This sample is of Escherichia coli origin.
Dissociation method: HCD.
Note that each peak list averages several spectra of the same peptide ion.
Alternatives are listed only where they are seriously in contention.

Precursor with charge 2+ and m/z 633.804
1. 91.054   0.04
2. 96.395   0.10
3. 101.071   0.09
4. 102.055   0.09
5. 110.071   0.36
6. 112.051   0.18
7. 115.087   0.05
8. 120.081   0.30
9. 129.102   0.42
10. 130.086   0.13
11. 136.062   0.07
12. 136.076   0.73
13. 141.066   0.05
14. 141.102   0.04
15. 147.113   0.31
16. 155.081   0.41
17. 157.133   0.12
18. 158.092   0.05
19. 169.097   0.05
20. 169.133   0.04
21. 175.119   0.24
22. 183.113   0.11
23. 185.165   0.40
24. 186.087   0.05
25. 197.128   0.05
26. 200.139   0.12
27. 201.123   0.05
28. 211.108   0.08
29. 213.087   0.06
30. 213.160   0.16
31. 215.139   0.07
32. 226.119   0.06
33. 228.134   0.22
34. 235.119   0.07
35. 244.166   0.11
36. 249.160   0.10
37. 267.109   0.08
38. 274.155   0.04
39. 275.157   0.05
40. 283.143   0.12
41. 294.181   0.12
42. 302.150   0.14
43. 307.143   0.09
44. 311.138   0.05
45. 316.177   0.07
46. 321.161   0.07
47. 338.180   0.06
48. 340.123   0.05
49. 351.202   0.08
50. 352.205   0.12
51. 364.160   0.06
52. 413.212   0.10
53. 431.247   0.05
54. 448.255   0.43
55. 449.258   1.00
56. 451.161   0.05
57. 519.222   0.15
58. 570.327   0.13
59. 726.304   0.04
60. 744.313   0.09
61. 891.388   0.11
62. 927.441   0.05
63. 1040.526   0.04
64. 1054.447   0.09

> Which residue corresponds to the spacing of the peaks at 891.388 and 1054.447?
The observed gap, 163.059, agrees with the residue mass of tyrosine (Y), 163.063.

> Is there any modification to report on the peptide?
No, none.

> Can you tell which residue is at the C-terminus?
Residue: lysine (K).

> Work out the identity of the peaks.
147.113 y1 +K, 413.212 y3 +HE, 744.313 y6 +ESD, 891.388 y7 +F, 1054.447 y8 +Y, 213.160 b2 +VL, 129.102 y1-H2O, 130.086 y1-NH3, 726.304 y6-H2O, 185.165 a2, 340.123 int(SDH), 102.055 imm. E, 110.071 imm. H, 120.081 imm. F, 136.076 imm. Y

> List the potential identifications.
VLYFESDHEK (prob. 99%)

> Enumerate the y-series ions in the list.
y1, y3, y6, y7 and y8.

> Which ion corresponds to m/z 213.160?
The peak at m/z 213.160 is the ion b2, which here means the first 2 residues (VL), charge 1+.